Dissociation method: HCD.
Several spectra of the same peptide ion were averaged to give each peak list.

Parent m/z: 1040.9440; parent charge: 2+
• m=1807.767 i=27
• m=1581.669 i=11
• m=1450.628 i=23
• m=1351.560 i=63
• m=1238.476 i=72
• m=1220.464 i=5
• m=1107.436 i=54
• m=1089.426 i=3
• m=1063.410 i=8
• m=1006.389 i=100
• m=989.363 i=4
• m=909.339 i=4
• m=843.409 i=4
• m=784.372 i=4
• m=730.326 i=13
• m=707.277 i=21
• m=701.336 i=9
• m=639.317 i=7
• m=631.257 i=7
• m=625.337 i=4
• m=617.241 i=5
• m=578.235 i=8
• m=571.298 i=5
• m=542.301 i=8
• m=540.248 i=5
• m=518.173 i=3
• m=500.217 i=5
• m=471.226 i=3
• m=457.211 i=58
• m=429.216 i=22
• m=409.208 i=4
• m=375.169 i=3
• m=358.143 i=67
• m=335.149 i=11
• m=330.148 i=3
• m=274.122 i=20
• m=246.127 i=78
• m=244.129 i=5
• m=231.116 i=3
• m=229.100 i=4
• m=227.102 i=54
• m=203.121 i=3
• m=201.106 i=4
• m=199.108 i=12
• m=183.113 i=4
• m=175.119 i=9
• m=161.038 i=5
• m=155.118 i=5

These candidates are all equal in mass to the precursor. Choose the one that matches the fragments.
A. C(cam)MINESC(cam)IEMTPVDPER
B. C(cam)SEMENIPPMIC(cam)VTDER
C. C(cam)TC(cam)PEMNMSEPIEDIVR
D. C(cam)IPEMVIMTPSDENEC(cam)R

It is D, C(cam)IPEMVIMTPSDENEC(cam)R.

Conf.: firm, 99%
Interpreted peaks:
175.12: y1
199.11: internal TP
203.12: internal MV-CO
227.10: internal PE
231.12: internal MV
246.13: a2
274.12: b2
330.15: internal MTP
335.15: y2
358.14: internal PEM
457.21: internal PEMV
471.23: internal IPEM
500.22: b4
578.24: y4
631.26: b5
701.34: internal PEMVIM
707.28: y5
730.33: b6
843.41: b7
909.34: y7
989.36: y8-NH3
1006.39: y8
1089.43: y9-H2O
1107.44: y9
1220.46: y10-H2O
1238.48: y10
1351.56: y11
1450.63: y12
1581.67: y13
1807.77: y15